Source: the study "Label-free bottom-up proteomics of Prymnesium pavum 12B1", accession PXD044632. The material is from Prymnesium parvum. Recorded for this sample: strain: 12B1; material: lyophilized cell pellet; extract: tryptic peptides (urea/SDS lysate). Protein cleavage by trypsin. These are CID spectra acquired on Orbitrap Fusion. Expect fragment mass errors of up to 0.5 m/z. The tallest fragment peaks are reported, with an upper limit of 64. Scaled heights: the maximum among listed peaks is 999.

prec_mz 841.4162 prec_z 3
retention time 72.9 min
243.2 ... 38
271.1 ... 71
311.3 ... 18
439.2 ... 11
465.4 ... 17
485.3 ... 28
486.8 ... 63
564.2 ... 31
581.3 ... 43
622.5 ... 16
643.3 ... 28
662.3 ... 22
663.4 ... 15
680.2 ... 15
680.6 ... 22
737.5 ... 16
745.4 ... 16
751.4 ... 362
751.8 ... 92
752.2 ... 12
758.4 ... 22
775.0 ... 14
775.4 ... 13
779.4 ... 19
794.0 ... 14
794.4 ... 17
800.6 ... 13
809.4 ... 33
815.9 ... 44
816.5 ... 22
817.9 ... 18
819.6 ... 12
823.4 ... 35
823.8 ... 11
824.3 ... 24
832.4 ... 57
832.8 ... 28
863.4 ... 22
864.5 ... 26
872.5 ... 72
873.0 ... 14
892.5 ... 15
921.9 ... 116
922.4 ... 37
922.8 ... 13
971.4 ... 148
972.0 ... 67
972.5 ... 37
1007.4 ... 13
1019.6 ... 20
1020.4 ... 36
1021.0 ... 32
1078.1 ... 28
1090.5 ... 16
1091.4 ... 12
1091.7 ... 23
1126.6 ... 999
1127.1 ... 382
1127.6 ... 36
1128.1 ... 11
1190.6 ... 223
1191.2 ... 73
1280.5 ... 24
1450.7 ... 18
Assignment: AAGAPNVVVLDTEPTDGVESDGPRR - high
Elemental formula: C105H172N32O40; Error: -5.6 ppm; Backbone bonds with an ion: 13 of 24; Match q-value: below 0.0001; Source protein: Uncharacterized protein (AB1Y20_021366, A0AB34JJX3); Residues: 123-147; Taxon: Prymnesium parvum; Observed mass: 2521.227 Da; Order not shown by the fragments: G3-A4, T12-E13, P14-D16, G17-V18, E19-D21, G22-R25
Fragment annotation:
271.1,b4
485.3,y4
486.8,y9^2
564.2,b7-NH3
581.3,b7
643.3,y12^2
662.3,b8-H2O
751.4,y21^3
758.4,y14^2
815.9,y15^2
816.5,y7
863.4,y16-H2O^2
872.5,y16^2
921.9,y17^2
971.4,y18^2
1021.0,y19^2
1078.1,y20^2
1126.6,y21^2
1190.6,y23^2